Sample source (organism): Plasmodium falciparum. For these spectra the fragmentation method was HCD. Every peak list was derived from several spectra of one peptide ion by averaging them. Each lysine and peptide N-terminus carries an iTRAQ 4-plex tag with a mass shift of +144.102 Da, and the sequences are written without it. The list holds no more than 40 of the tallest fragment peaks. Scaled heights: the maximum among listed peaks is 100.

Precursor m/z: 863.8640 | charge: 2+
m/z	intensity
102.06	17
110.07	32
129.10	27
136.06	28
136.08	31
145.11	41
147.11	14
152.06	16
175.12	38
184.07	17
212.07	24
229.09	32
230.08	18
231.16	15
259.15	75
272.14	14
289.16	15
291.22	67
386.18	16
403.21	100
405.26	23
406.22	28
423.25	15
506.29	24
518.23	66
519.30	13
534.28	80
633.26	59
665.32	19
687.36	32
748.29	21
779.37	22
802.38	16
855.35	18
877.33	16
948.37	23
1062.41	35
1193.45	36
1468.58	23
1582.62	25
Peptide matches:
  NFQMNAEDDDNNR (near certain, 99%)
Modifications: only the fixed ones | Theoretical neutral mass: 1725.7135 Da | Explained intensity: 69% | Backbone bonds with an ion: 12 of 12 | Residues the ladder does not order: none
Fragment assignments:
175.12  y1 +R
289.16  y2 +N
403.21  y3 +N
518.23  y4 +D
633.26  y5 +D
748.29  y6 +D
877.33  y7 +E
948.37  y8 +A
1062.41  y9 +N
1193.45  y10 +M
1468.58  y12 +FQ
259.15  b1 +N
406.22  b2 +F
534.28  b3 +Q
665.32  b4 +M
779.37  b5 +N
272.14  y2-NH3
386.18  y3-NH3
231.16  a1
506.29  a3
855.35  prec-NH3(2+)
229.09  internal NN
230.08  internal DN
102.06  E immonium
145.11  whole tag